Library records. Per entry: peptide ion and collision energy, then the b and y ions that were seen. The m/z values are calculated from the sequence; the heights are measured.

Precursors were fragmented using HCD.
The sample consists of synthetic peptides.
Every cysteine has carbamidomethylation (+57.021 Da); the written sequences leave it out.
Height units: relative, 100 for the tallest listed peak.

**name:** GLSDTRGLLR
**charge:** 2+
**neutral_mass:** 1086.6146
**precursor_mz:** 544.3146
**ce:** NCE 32
m/z (Th),I,assignment
171.113,7,b_2
175.119,27,y_1
358.232,100,y_6++
458.309,7,y_4
913.510,13,b_9
//

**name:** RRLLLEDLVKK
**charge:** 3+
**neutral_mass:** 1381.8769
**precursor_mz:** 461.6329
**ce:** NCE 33
m/z (Th),I,assignment
147.113,15,y_1
275.208,6,y_2
391.256,4,b_6++
448.769,100,b_7++
487.360,1,y_4
505.311,33,b_8++
554.846,16,b_9++
618.893,18,b_10++
896.531,2,b_7
1009.615,2,b_8
//

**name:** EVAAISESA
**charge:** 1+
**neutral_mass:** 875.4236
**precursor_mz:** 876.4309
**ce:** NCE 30
m/z (Th),I,assignment
177.087,7,y_2
229.118,11,b_2
300.155,49,b_3
306.130,4,y_3
371.193,100,b_4
393.162,7,y_4
484.277,18,b_5
506.246,5,y_5
571.309,7,b_6
//